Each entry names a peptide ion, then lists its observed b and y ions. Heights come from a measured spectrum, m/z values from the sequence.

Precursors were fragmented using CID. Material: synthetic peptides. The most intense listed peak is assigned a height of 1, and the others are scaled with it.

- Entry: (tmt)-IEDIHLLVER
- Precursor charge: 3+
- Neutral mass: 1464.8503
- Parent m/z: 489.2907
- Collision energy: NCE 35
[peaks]
175.1190;0.060 [y1]
304.1616;0.020 [y2]
315.2027;0.010 [y5^2+]
343.2543;0.020 [b1]
383.7321;0.120 [y6^2+]
403.2299;0.060 [y3]
419.2370;0.250 [b5^2+]
440.2742;1.000 [y7^2+]
472.2969;0.080 [b2]
475.7791;0.180 [b6^2+]
497.7876;0.010 [y8^2+]
516.3140;0.170 [y4]
532.3211;0.050 [b7^2+]
581.8553;0.020 [b8^2+]
587.3238;0.640 [b3]
629.3981;0.240 [y5]
646.3766;0.040 [b9^2+]
700.4079;0.120 [b4]
766.4570;0.010 [y6]

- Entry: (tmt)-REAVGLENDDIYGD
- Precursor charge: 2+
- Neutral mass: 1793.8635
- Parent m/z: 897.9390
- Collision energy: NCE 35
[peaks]
386.2713;0.023 [b1]
492.7874;0.045 [b7^2+]
515.3139;0.023 [b2]
549.8089;0.023 [b8^2+]
586.3510;0.034 [b3]
607.3223;0.284 [b9^2+]
664.8358;1.000 [b10^2+]
685.4194;0.057 [b4]
721.3779;0.227 [b11^2+]
742.4409;0.045 [b5]
802.9095;0.261 [b12^2+]
811.3104;0.045 [y7]
831.4202;0.511 [b13^2+]
855.5250;0.057 [b6]
984.5676;0.057 [b7]
1098.6105;0.023 [b8]
1213.6375;0.023 [b9]
1328.6644;0.034 [b10]
1441.7484;0.034 [b11]

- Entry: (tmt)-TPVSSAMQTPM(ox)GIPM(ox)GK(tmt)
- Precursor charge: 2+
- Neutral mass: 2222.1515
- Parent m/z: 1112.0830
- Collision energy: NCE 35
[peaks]
331.2179;0.060 [b1]
376.2757;0.060 [y1]
433.2972;0.100 [y2]
527.3391;0.070 [b3]
546.2932;0.010 [y8^2+]
596.8170;0.020 [y9^2+]
614.3711;0.240 [b4]
660.8463;0.020 [y10^2+]
677.3854;1.000 [y4]
701.4031;0.100 [b5]
726.3665;0.040 [y11^2+]
772.4402;0.180 [b6]
790.4694;0.040 [y5]
847.4909;0.070 [y6]
848.9171;0.010 [y14^2+]
903.4807;0.180 [b7]
946.9777;0.120 [y16^2+]
994.5263;0.040 [y7]
1031.5393;0.410 [b8]
1091.5791;0.330 [y8]
1132.5870;0.580 [b9]
1192.6267;0.130 [y9]
1320.6853;0.060 [y10]
1376.6752;0.050 [b11]
1433.6967;0.070 [b12]
1451.7258;0.080 [y11]
1522.7629;0.020 [y12]
1546.7806;0.770 [b13]
1609.7949;0.020 [y13]
1696.8270;0.030 [y14]
1790.8688;0.010 [b15]
1892.9481;0.060 [y16]

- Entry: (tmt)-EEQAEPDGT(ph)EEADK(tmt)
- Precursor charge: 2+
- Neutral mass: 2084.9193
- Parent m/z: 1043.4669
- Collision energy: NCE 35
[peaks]
359.2128;0.050 [b1]
376.2757;0.440 [y1]
488.2554;0.110 [b2]
491.3027;0.050 [y2]
529.7339;0.050 [y7^2+]
562.3398;0.120 [y3]
587.2473;0.050 [y8^2+]
616.3140;0.230 [b3]
635.7737;0.060 [y9^2+]
687.3511;0.220 [b4]
691.3824;0.160 [y4]
700.2950;0.050 [y10^2+]
735.8136;0.040 [y11^2+]
799.8428;0.040 [y12^2+]
816.3937;1.000 [b5]
820.4250;0.220 [y5]
864.3641;0.020 [y13^2+]
913.4465;0.050 [b6]
1001.4390;0.110 [y6]
1028.4734;0.680 [b7]
1058.4604;0.170 [y7]
1085.4949;0.030 [b8]
1173.4874;0.210 [y8]
1270.5402;0.480 [y9]
1395.5514;0.030 [b10]
1470.6199;0.010 [y11]
1524.5940;0.030 [b11]
1595.6311;0.020 [b12]
1710.6581;0.140 [b13]

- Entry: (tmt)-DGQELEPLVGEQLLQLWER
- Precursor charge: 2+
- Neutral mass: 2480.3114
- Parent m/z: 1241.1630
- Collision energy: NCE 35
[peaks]
345.1971;0.020 [b1]
402.2186;0.030 [b2]
490.2408;0.040 [y3]
530.2772;0.040 [b3]
603.3250;0.040 [y4]
636.3408;0.020 [y10^2+]
659.3198;0.310 [b4]
731.3835;0.040 [y5]
772.4039;0.220 [b5]
844.4676;0.110 [y6]
855.4647;0.020 [y14^2+]
901.4465;1.000 [b6]
957.5516;0.060 [y7]
998.4992;0.020 [b7]
1069.0680;0.070 [y18^2+]
1085.6102;0.240 [y8]
1111.5833;0.120 [b8]
1210.6517;0.350 [b9]
1214.6528;0.050 [y9]
1267.6731;0.010 [b10]
1271.6743;0.460 [y10]
1370.7427;0.130 [y11]
1396.7157;0.120 [b11]
1483.8268;0.040 [y12]
1524.7743;0.030 [b12]
1580.8795;0.940 [y13]
1637.8584;0.060 [b13]
1709.9221;0.130 [y14]
1750.9425;0.060 [b14]
1823.0061;0.090 [y15]
1879.0010;0.050 [b15]
1952.0487;0.020 [y16]
1992.0851;0.030 [b16]

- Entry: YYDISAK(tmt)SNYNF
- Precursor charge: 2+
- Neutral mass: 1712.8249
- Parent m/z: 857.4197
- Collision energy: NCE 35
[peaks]
280.1292;0.090 [y2]
327.1339;0.050 [b2]
442.1609;0.330 [b3]
443.1925;0.180 [y3]
501.2663;0.010 [y6^2+]
535.7896;0.010 [b7^2+]
536.7849;0.020 [y7^2+]
555.2449;0.120 [b4]
557.2354;0.060 [y4]
579.3057;0.040 [b8^2+]
580.3009;0.060 [y8^2+]
636.3271;0.150 [b9^2+]
642.2770;0.120 [b5]
644.2675;0.260 [y5]
694.3564;0.120 [y10^2+]
713.3141;0.110 [b6]
717.8588;0.280 [b10^2+]
774.8802;1.000 [b11^2+]
775.8881;0.310 [y11^2+]
1001.5254;0.340 [y6]
1070.5720;0.660 [b7]
1072.5625;0.350 [y7]
1157.6040;0.180 [b8]
1159.5945;0.630 [y8]
1271.6470;0.220 [b9]
1272.6786;0.210 [y9]
1387.7056;0.070 [y10]
1434.7102;0.220 [b10]

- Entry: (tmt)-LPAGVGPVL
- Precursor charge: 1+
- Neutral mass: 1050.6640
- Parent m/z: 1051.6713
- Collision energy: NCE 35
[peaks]
328.2231;0.020 [y3]
343.2543;0.130 [b1]
385.2445;0.080 [y4]
440.3070;0.020 [b2]
484.3130;0.020 [y5]
511.3441;0.110 [b3]
541.3344;0.050 [y6]
568.3656;0.260 [b4]
612.3715;0.010 [y7]
667.4340;0.550 [b5]
709.4243;1.000 [y8]
724.4555;0.290 [b6]
821.5082;0.040 [b7]
920.5767;0.490 [b8]

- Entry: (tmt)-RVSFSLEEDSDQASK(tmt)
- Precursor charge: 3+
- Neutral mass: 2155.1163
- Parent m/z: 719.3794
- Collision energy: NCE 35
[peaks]
376.2757;0.090 [y1]
386.2713;0.010 [b1]
403.7397;0.020 [b5^2+]
460.2818;0.020 [b6^2+]
463.3078;0.340 [y2]
524.8030;0.130 [b7^2+]
534.3448;0.270 [y3]
589.3243;0.180 [b8^2+]
646.8378;0.920 [b9^2+]
662.4034;0.290 [y4]
690.3538;0.140 [b10^2+]
747.8673;1.000 [b11^2+]
777.4304;0.090 [y5]
806.4722;0.020 [b5]
811.8966;0.460 [b12^2+]
847.4152;0.330 [b13^2+]
864.4624;0.250 [y6]
890.9312;0.040 [b14^2+]
919.5563;0.030 [b6]
979.4894;0.060 [y7]
1048.5989;0.030 [b7]
1108.5320;0.040 [y8]
1177.6415;0.020 [b8]
1237.5746;0.010 [y9]
1292.6685;0.020 [b9]
1494.7274;0.020 [b11]

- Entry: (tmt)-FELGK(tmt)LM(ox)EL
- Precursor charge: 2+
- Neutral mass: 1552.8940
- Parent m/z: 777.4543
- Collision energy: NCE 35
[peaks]
377.2386;0.130 [b1]
408.1799;0.010 [y3]
506.2812;0.400 [b2]
517.3259;0.270 [b5^2+]
521.2640;0.020 [y4]
573.8680;0.510 [b6^2+]
619.3653;0.200 [b3]
647.3857;0.400 [b7^2+]
676.3867;0.120 [b4]
711.9070;1.000 [b8^2+]
878.5219;0.050 [y5]
935.5433;0.210 [y6]
1033.6447;0.070 [b5]
1048.6274;0.230 [y7]
1146.7288;0.050 [b6]
1177.6699;0.130 [y8]

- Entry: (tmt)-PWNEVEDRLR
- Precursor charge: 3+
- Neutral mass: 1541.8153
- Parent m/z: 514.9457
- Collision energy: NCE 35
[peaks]
175.1190;0.300 [y1]
222.6557;0.610 [y3^2+]
280.1692;0.530 [y4^2+]
288.2030;0.180 [y2]
327.2230;0.050 [b1]
344.6905;0.070 [y5^2+]
394.2247;1.000 [y6^2+]
444.3041;0.180 [y3]
458.7460;0.110 [y7^2+]
559.3311;0.040 [y4]
608.8071;0.100 [y9^2+]
627.3452;0.330 [b3]
628.3171;0.730 [b8^2+]
684.8591;0.450 [b9^2+]
688.3737;0.050 [y5]
756.3878;0.720 [b4]
787.4421;0.030 [y6]
855.4562;0.100 [b5]
984.4988;0.210 [b6]
1099.5258;0.290 [b7]

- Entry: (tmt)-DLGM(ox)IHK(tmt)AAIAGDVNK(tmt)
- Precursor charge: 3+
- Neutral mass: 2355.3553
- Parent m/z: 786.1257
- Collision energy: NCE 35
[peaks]
345.1971;0.230 [b1]
376.2757;0.220 [y1]
416.7399;0.020 [y6^2+]
456.7442;0.020 [b6^2+]
458.2812;0.110 [b2]
473.2820;0.070 [y7^2+]
490.3187;0.270 [y2]
515.3027;0.040 [b3]
544.3191;0.030 [y9^2+]
589.3871;1.000 [y3]
635.3731;0.360 [b7^2+]
662.3381;0.100 [b4]
670.8917;0.540 [b8^2+]
704.4140;0.200 [y4]
706.4102;0.600 [b9^2+]
722.9481;0.410 [y10^2+]
761.4355;0.710 [y5]
762.9523;0.930 [b10^2+]
775.4221;0.110 [b5]
791.4775;0.040 [y11^2+]
798.4708;0.480 [b11^2+]
826.9816;0.200 [b12^2+]
832.4726;0.880 [y6]
848.0195;0.200 [y12^2+]
884.4950;0.970 [b13^2+]
912.4811;0.090 [b6]
921.5372;0.040 [y13^2+]
934.0292;0.160 [b14^2+]
945.5566;0.380 [y7]
950.0480;0.110 [y14^2+]
991.0507;0.150 [b15^2+]
1006.5900;0.330 [y15^2+]
1016.5938;0.260 [y8]
1087.6309;0.270 [y9]
1269.7389;0.010 [b7]
1411.8132;0.010 [b9]
1444.8888;0.020 [y10]